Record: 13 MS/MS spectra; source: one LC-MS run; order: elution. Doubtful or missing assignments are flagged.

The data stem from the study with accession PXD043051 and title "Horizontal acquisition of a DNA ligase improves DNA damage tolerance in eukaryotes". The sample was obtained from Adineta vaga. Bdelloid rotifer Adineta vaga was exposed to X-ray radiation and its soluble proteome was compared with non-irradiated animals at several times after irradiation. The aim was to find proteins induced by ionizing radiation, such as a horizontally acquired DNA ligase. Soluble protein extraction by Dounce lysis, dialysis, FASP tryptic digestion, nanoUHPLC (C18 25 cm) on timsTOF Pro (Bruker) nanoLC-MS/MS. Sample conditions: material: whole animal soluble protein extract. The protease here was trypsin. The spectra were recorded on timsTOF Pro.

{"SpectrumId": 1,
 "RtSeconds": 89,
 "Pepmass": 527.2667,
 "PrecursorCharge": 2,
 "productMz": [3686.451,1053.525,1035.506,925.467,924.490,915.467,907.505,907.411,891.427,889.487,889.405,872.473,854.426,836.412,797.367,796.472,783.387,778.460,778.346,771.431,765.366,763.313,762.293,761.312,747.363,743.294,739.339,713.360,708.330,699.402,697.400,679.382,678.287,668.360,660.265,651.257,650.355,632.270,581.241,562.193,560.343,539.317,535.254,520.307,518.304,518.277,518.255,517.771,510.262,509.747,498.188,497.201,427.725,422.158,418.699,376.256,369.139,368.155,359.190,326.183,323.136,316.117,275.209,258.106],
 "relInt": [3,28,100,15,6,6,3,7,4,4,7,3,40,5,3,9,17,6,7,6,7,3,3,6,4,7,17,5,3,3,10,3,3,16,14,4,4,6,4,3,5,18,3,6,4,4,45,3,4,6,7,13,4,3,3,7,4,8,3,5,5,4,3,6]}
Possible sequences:
- QAADEYTKK [99%]
Residues the ladder does not order: none
Peak identities:
y2: 275.209
y3: 376.256
y4: 539.317
y5: 668.360
y6: 783.387
y7: 854.426
y8: 925.467
b8: 907.411
y5-H2O: 650.355
y7-H2O: 836.412
b4-H2O: 368.155
b4-NH3: 369.139
b5-H2O: 497.201
b5-NH3: 498.188
b6-H2O: 660.265
b7-H2O: 761.312
b7-NH3: 762.293
b8-H2O: 889.405
precursor-H2O 2+: 518.255
precursor: 1053.525
int. AAD: 258.106
int. ADE: 316.117

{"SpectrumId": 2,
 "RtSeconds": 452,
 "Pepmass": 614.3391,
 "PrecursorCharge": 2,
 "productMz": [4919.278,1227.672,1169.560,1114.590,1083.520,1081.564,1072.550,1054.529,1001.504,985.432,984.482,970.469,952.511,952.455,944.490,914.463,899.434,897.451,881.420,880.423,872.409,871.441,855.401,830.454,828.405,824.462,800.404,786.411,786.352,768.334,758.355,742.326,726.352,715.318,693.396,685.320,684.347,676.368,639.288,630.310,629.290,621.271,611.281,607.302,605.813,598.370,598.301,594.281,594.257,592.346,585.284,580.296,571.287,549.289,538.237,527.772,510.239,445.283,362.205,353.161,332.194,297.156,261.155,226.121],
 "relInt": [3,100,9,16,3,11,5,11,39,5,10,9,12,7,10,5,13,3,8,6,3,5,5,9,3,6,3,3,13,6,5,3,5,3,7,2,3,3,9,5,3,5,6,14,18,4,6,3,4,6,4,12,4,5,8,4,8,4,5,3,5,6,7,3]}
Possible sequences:
- LLSQRPEQEK [99%]
Residues the ladder does not order: P6-E7
Peak identities:
y5: 630.310
y6: 786.411
y7: 914.463
y8: 1001.504
y9: 1114.590
b5: 598.370
b7: 824.462
b8: 952.511
b9: 1081.564
y7-NH3: 897.451
y8-NH3: 984.482
y9-NH3 2+: 549.289
precursor: 1227.672

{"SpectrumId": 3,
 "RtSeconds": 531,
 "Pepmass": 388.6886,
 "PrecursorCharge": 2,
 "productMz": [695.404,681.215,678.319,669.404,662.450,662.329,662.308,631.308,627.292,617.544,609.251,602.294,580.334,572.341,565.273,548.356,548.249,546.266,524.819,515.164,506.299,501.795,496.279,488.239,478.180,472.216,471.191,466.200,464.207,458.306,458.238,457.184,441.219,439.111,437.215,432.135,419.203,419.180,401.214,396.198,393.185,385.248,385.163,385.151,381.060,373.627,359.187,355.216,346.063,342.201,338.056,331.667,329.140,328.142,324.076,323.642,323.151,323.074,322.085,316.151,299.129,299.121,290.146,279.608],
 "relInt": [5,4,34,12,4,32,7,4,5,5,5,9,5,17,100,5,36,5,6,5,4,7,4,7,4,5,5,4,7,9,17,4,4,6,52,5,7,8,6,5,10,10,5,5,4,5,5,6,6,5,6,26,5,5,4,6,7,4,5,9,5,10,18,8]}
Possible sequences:
- GGPQFDR [55%]
Peak identities:
y2: 290.146
y3: 437.215
y4: 565.273
y5: 662.329
y5 2+: 331.667
y3-H2O: 419.203
y4-NH3: 548.249
y5-NH3 2+: 323.151

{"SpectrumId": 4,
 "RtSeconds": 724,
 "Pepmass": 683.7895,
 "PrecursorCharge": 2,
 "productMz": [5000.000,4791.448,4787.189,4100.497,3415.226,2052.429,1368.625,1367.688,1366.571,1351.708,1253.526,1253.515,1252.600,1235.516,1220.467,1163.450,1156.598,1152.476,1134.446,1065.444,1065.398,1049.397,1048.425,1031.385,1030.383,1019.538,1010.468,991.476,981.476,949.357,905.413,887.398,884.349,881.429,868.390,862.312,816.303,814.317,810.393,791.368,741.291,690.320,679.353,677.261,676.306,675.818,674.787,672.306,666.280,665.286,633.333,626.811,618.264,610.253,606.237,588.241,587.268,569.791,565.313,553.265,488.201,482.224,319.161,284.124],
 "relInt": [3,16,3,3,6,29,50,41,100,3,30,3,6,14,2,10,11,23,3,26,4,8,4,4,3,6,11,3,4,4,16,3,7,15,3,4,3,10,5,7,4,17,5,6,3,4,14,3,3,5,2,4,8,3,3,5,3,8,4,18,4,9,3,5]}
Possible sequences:
- MM[Oxidation]DSFVSAYDGK [60%]
Peak identities:
y3: 319.161
y4: 482.224
y5: 553.265
y11: 1235.516
y11 2+: 618.264
b7: 814.317
b9: 1048.425
b10: 1163.450
b11: 1220.467
b9-H2O: 1030.383
precursor-H2O 2+: 674.787
precursor: 1366.571
b9-H2O isotope: 1031.385

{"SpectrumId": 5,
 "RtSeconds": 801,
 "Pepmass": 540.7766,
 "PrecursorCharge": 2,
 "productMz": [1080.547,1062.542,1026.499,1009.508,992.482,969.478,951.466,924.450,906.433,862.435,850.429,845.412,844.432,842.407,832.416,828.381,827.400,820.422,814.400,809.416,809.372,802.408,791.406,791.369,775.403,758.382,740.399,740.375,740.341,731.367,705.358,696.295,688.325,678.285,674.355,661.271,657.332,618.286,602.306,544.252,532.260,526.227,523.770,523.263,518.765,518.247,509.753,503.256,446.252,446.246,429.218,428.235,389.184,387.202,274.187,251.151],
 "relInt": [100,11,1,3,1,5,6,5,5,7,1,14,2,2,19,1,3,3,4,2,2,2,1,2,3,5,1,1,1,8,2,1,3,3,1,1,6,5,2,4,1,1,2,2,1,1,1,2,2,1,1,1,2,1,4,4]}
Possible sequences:
- AFSTLDRDR [99%]
Residues the ladder does not order: L5-D6
Peak identities:
y3: 446.246
y5: 674.355
y6: 775.403
y7: 862.435
y8: 1009.508
b7: 791.406
b8: 906.433
y3-H2O: 428.235
y3-NH3: 429.218
y4-NH3: 544.252
y5-NH3: 657.332
y6-NH3: 758.382
y7-H2O: 844.432
y7-NH3: 845.412
y8-NH3: 992.482
b4-H2O: 389.184
b7-H2O 2+: 387.202
precursor-NH3 2+: 532.260
precursor: 1080.547

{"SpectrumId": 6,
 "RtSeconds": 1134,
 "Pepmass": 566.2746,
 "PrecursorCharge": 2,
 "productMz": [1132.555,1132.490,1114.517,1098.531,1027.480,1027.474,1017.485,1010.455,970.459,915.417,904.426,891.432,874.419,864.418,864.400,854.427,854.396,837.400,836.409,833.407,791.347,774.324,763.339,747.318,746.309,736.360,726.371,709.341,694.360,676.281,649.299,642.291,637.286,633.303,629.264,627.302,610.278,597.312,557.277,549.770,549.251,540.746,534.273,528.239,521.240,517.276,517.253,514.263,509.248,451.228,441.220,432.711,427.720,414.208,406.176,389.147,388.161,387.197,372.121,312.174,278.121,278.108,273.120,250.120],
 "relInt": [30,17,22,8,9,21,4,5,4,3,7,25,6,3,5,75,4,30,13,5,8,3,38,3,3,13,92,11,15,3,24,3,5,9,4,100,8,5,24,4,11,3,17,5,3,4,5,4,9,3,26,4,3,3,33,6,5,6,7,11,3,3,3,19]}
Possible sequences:
- NYQVWEHR [95%]
Residues the ladder does not order: H7-R8
Peak identities:
y2: 312.174
y3: 441.220
y4: 627.302
y5: 726.371
y6: 854.427
y6 2+: 427.720
y7: 1017.485
y7 2+: 509.248
b2: 278.108
b3: 406.176
y4-NH3: 610.278
y5-NH3: 709.341
y6-H2O: 836.409
y6-NH3: 837.400
b3-H2O: 388.161
b3-NH3: 389.147
a2: 250.120

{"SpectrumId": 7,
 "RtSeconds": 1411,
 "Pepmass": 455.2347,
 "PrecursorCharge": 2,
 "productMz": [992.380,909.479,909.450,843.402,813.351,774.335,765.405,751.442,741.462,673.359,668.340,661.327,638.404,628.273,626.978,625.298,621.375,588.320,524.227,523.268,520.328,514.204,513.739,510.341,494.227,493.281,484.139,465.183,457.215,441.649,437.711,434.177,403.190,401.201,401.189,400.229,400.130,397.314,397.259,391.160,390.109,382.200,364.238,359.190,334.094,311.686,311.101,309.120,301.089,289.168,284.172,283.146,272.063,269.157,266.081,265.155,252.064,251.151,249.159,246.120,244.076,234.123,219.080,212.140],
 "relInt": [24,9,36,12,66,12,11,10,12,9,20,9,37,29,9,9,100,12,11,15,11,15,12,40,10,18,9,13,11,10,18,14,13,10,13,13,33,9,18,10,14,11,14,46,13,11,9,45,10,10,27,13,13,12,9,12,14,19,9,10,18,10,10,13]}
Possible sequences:
- [Gln->pyro-Glu]-QC[Carbamidomethyl]QLLHK [60%]
Peak identities:
y2: 284.172
y3: 397.259
y4: 510.341
y5: 638.404
b3: 400.130
y5-NH3: 621.375
a2: 244.076
int. LLH: 364.238

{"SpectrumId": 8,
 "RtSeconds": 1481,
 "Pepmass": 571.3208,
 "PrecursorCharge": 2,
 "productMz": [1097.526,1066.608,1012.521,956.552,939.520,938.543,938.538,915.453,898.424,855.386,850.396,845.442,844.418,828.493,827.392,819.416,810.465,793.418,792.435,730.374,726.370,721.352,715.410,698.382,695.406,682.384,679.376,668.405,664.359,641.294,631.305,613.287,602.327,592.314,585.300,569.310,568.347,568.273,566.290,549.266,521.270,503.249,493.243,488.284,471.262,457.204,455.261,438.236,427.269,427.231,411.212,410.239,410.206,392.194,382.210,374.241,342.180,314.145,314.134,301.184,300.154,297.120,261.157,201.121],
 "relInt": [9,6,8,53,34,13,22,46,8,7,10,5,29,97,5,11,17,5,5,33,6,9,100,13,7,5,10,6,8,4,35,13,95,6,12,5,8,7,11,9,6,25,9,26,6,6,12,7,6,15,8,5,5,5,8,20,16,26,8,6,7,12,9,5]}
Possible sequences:
- QQGILVAGGNGK [40%]
- QGQILVAGGNGK [25%]
Peak identities, assuming the first:
y6: 503.249
y7: 602.327
y8: 715.410
y9: 828.493
b3: 314.145
b4: 427.231
y7-NH3: 585.300
y8-NH3: 698.382
b3-NH3: 297.120
b4-NH3: 410.206
Another precursor seems to contribute: DLANVQSDGPK/2 at m/z 572.29, with b3 300.154, y6 631.305, y7 730.374, y8 844.418, y9 915.453

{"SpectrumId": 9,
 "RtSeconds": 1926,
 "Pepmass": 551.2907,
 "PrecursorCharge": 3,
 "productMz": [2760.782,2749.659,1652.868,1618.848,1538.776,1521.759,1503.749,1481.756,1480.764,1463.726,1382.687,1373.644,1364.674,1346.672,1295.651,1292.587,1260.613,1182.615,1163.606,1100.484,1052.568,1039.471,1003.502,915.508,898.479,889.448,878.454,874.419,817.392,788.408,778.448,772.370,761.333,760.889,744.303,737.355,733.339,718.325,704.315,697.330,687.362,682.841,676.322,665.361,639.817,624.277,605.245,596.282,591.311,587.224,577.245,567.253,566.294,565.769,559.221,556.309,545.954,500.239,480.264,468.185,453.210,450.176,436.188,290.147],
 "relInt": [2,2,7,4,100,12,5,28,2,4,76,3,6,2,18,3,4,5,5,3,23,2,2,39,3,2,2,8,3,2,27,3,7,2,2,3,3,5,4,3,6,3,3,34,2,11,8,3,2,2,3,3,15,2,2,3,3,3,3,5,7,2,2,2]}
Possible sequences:
- LGVSNDHHIILYDR [95%]
Residues the ladder does not order: D6-I10, D13-R14
Peak identities:
y2: 290.147
y3: 453.210
y4: 566.294
y9 2+: 591.311
y10: 1295.651
y11: 1382.687
y12: 1481.756
y13: 1538.776
y3-NH3: 436.188
y9-H2O: 1163.606
y10-NH3 2+: 639.817
y11-H2O: 1364.674
y11-H2O 2+: 682.841
y13-NH3: 1521.759
y13-H2O 2+: 760.889

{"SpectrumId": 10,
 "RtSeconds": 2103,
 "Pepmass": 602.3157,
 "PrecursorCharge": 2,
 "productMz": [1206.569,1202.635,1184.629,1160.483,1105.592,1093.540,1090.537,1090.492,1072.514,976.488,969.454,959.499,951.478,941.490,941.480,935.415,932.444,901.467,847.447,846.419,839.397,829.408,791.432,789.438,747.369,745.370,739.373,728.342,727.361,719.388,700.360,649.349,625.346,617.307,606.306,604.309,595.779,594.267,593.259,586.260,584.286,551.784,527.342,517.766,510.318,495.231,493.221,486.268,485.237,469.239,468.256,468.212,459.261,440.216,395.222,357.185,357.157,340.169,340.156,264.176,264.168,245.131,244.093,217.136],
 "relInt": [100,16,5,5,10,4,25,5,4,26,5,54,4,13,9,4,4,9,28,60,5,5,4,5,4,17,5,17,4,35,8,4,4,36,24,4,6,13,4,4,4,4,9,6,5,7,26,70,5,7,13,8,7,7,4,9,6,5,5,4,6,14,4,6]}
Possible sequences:
- INEGALISAC[Carbamidomethyl]R [90%]
Residues the ladder does not order: G4-A5, S8-R11
Peak identities:
y4: 493.221
y5: 606.306
y6: 719.388
y8: 847.447
y9: 976.488
y10: 1090.537
b5: 485.237
y10-H2O: 1072.514
b3-NH3: 340.156
b5-NH3: 468.212

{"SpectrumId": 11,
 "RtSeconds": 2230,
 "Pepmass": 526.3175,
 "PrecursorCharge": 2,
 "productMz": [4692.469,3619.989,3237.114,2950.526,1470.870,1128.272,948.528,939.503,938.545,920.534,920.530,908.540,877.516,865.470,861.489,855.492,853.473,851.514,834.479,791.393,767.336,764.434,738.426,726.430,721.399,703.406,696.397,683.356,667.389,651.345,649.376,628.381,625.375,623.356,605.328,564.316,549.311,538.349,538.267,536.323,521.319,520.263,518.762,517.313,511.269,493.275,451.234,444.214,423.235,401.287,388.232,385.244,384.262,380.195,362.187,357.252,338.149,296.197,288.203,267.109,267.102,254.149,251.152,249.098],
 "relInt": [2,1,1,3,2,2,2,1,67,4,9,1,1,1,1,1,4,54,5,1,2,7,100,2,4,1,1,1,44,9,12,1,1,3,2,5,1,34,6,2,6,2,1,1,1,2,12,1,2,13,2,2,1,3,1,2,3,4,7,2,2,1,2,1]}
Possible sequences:
- HLEALSILR [90%]
Residues the ladder does not order: H1-L2
Peak identities:
y2: 288.203
y3: 401.287
b2: 251.152
b3: 380.195
b4: 451.234
b5: 564.316
b6: 651.345
b7: 764.434
b8: 877.516
y3-NH3: 384.262
b3-H2O: 362.187
a4: 423.235
a5: 536.323
a6: 623.356
precursor-H2O 2+: 517.313

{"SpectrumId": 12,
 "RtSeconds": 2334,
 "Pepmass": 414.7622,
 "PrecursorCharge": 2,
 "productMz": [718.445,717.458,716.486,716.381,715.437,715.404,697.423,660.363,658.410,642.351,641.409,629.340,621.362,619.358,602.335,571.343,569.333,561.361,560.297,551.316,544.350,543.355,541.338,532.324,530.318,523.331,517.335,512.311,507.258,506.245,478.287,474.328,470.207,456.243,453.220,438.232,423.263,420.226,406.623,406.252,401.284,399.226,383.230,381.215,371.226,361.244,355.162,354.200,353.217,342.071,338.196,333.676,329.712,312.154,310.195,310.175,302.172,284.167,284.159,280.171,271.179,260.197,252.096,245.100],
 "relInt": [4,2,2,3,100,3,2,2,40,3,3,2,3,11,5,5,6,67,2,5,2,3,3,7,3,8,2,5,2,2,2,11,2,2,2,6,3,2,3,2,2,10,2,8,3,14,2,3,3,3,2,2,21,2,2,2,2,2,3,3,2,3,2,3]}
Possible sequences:
- LGPSLTLK [95%]
Residues the ladder does not order: L7-K8
Peak identities:
y2: 260.197
y3: 361.244
y4: 474.328
y5: 561.361
y6: 658.410
y6 2+: 329.712
y7: 715.437
b6: 569.333
y5-H2O: 543.355
y7-H2O: 697.423
b6-H2O: 551.316
a6: 541.338
precursor-NH3 2+: 406.252
int. SLT-H2O: 284.159
int. SLT: 302.172
int. PSLT: 399.226
int. PSLTL: 512.311

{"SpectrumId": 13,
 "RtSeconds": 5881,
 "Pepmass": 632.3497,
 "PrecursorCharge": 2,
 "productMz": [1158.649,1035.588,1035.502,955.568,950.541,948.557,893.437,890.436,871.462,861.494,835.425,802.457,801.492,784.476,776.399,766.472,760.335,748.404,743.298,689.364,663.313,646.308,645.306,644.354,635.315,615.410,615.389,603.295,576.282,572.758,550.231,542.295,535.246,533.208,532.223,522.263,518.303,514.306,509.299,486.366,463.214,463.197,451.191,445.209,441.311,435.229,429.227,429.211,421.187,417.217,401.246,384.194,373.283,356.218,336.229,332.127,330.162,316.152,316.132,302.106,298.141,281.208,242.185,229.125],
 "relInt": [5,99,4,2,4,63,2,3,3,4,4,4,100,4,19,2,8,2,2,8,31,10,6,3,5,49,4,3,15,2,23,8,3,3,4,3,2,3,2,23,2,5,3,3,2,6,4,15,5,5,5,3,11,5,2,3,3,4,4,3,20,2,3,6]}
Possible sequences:
- DLSFWELLLK [95%]
Residues the ladder does not order: D1-L2, L8-K10
Peak identities:
y3: 373.283
y4: 486.366
y5: 615.410
y6: 801.492
y6 2+: 401.246
y7: 948.557
y8: 1035.588
y8 2+: 518.303
b3: 316.152
b4: 463.214
y2-H2O: 242.185
y8-H2O 2+: 509.299
b3-H2O: 298.141
b4-H2O: 445.209
b6-H2O: 760.335
int. WE: 316.132
int. ELL: 356.218
int. SFW: 421.187
int. FWE: 463.197
int. WELL: 542.295
int. SFWE: 550.231
int. FWEL: 576.282